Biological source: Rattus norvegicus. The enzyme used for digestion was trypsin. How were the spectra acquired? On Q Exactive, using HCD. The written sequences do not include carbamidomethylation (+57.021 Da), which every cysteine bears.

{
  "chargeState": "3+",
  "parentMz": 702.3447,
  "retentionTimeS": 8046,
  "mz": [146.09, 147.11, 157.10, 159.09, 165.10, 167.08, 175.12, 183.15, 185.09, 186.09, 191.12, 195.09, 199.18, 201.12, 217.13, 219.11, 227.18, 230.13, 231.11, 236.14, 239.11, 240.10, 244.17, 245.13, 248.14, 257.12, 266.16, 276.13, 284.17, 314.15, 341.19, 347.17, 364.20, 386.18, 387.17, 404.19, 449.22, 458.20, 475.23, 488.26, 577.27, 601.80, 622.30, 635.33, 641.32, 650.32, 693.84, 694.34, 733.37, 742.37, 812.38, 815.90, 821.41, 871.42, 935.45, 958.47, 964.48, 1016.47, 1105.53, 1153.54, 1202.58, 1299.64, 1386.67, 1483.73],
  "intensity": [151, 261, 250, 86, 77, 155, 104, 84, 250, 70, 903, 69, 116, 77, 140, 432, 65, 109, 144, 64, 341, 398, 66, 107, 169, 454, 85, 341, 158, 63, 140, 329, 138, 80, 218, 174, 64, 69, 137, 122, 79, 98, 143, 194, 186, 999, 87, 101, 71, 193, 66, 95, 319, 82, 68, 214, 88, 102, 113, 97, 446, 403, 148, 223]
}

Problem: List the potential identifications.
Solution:
  AFQQFPSPPFHWFFGHK (confidence 99%)

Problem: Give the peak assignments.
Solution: 650.32 (y10++); 191.12 (a2); 257.12 (int QQ); 1202.58 (y9); 219.11 (b2); 1299.64 (y10); 276.13 (int FQ); 347.17 (b3); 821.41 (y6); 147.11 (y1); 157.10 (int PS-CO); 185.09 (int PS); 1483.73 (y12); 958.47 (y7); 635.33 (y5); 742.37 (y12++); 404.19 (int FQQ); 248.14 (int FQ-CO); 284.17 (y2); 167.08 (int PS-H2O); 1386.67 (y11); 622.30 (b5); 217.13 (int FP-CO); 341.19 (y3); 475.23 (b4); 488.26 (y4); 1105.53 (y8); 245.13 (int FP); 694.34 (y11++ M+1); 601.80 (y9++); 815.90 (y13++); 693.84 (y11++); 159.09 (imm W); 266.16 (y2-H2O); 871.42 (y14-NH3++); 733.37 (y12-H2O++); 458.20 (b4-NH3); 195.09 (int GH); 935.45 (y15-NH3++); 812.38 (int PPFHWF)

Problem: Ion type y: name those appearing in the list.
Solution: y1, y2, y3, y4, y5, y6, y7, y8, y9, y10, y11, y12 and y13.

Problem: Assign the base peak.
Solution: The peak at m/z 650.32 is the ion y10++, which here means the last 10 residues (PPFHWFFGHK), charge 2+.

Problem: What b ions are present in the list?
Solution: b2, b3, b4 and b5.

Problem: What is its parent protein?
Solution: Cytochrome P450 4A10 (Cyp4a10, P08516), residues 47 to 63.